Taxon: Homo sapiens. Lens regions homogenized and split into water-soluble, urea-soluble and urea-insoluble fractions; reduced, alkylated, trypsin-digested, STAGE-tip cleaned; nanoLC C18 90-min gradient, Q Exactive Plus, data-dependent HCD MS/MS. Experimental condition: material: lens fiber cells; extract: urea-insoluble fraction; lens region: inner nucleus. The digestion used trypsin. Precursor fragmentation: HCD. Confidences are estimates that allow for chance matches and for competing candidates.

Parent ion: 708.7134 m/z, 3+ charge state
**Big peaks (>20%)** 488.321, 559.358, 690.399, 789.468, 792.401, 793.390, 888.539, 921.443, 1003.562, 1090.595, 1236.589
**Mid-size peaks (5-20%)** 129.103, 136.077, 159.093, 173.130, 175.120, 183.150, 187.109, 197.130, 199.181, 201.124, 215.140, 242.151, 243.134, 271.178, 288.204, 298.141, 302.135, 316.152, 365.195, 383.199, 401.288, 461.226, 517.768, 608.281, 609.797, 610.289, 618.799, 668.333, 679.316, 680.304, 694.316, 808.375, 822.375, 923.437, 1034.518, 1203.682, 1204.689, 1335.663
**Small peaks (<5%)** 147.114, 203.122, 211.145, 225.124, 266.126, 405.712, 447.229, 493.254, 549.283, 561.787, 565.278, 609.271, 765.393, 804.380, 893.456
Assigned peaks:
175.120 → y(1)+
288.204 → y(2)+
401.288 → y(3)+
488.321 → y(4)+
559.358 → y(5)+
690.399 → y(6)+
789.468 → y(7)+
888.539 → y(8)+
1003.562 → y(9)+
1090.595 → y(10)+
1203.682 → y(11)+
365.195 → b(3)+
493.254 → b(4)+
608.281 → b(5)+
679.316 → b(6)+
792.401 → b(7)+
921.443 → b(8)+
461.226 → b(8)++
517.768 → b(9)++
1236.589 → b(11)+
618.799 → b(11)++
1335.663 → b(12)+
668.333 → b(12)++
271.178 → y(2)-NH3+
609.797 → b(11)-H2O++
610.289 → b(11)-NH3++
893.456 → a(8)+
173.130 → internal IS-CO
201.124 → internal IS
215.140 → internal LQ[+0.9840]-CO
243.134 → internal LQ[+0.9840]
266.126 → internal QH
298.141 → internal ISD-H2O
302.135 → internal SDV
316.152 → internal ISD
1204.689 → y(11)+ 13C
Candidates:
1) VQHQDALQ[+0.9840]ISDVVMASLLR, very likely, 90%
Mods: deamidation on Q8
Calculated mass: 2123.1045 Da
Source protein: Importin subunit beta-1 (KPNB1, Q14974)
Position in protein: 595-613
Organism: Homo sapiens
Order not fixed by the main ion series: V1-H3